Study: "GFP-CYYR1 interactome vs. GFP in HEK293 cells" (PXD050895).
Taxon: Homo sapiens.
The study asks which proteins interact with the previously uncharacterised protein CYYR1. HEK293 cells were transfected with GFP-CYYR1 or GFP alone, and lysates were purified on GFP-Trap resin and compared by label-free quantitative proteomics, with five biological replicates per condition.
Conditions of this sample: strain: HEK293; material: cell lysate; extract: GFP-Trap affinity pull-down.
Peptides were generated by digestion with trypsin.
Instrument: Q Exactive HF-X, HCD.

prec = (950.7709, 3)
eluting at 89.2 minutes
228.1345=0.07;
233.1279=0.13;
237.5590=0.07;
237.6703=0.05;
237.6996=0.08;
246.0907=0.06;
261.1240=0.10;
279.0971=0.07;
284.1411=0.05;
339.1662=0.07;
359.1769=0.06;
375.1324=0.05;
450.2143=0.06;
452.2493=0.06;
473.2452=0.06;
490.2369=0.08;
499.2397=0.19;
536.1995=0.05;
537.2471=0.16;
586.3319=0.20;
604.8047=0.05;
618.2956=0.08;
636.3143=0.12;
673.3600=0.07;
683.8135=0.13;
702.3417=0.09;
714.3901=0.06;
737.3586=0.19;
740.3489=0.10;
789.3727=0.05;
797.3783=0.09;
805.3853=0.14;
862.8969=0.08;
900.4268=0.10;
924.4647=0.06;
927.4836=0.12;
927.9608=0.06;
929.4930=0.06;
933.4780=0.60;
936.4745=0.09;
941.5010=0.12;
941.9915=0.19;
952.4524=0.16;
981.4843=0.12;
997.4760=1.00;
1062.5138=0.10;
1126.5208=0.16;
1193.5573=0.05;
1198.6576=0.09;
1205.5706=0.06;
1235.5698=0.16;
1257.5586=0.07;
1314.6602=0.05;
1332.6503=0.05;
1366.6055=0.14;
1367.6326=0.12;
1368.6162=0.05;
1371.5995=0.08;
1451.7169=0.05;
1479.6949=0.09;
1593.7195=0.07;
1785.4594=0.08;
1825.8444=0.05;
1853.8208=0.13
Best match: YDEQIRFPWMLNMEPYTVSGM[+15.9949]AR [99%]
Modified residues: oxidation on M21 | Calculated monoisotopic mass: 2849.2975 Da | Precursor error: -2.3 ppm | Backbone bonds with an ion: 15 of 22 | Protein's organism: Homo sapiens | Neutral mass: 2849.291 Da
Matched peaks: internal-LN = 228.1345, internal-PY-28 = 233.1279, internal-NM = 246.0907, internal-PY = 261.1240, b2 = 279.0971, internal-PW = 284.1411, internal-MLN = 359.1769, internal-NME = 375.1324, y4 = 450.2143, y5-64 = 473.2452, y9-18^2 = 490.2369, y9^2 = 499.2397, b4 = 536.1995, y5 = 537.2471, b9^2 = 618.2956, y6 = 636.3143, y7-64 = 673.3600, b10^2 = 683.8135, y7 = 737.3586, b11^2 = 740.3489, b12^2 = 797.3783, b6 = 805.3853, b13^2 = 862.8969, y8 = 900.4268, y9-64 = 933.4780, b7 = 952.4524, y9 = 997.4760, y10-64 = 1062.5138, y10 = 1126.5208, y11-64 = 1193.5573, b9 = 1235.5698, y11 = 1257.5586, b10 = 1366.6055, y12 = 1371.5995, a11 = 1451.7169, b11 = 1479.6949, a14 = 1825.8444, b14 = 1853.8208